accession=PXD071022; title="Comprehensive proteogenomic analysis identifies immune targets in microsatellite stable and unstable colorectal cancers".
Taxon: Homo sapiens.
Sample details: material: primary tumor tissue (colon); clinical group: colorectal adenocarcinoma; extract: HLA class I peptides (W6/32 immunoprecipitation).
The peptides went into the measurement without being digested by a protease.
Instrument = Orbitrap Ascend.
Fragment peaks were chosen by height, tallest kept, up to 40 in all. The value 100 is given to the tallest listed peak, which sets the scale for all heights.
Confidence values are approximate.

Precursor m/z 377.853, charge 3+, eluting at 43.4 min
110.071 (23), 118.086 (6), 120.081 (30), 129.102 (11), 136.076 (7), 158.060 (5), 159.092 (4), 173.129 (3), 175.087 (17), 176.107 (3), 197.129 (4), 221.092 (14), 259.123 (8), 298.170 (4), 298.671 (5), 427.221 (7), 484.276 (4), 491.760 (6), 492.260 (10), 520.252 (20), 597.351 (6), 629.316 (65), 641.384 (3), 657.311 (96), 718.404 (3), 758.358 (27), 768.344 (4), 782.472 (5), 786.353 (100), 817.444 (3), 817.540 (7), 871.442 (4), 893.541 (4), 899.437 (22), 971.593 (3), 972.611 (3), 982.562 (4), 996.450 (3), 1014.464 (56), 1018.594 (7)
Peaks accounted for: 110.071 = imm H | 118.086 = y1 | 120.081 = imm F | 492.260 = a4 | 520.252 = b4 | 629.316 = a5 | 657.311 = b5 | 758.358 = a6 | 768.344 = b6-H2O | 786.353 = b6 | 871.442 = a7 | 899.437 = b7 | 996.450 = b8-H2O | 1014.464 = b8
Potential peptides:
- FRSEHELDV	0.99
Modified residues: none
Calculated mass: 1130.5356 Da
Share of listed intensity explained: 76%
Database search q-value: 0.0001
Species: Homo sapiens
Precursor neutral mass: 1130.537 Da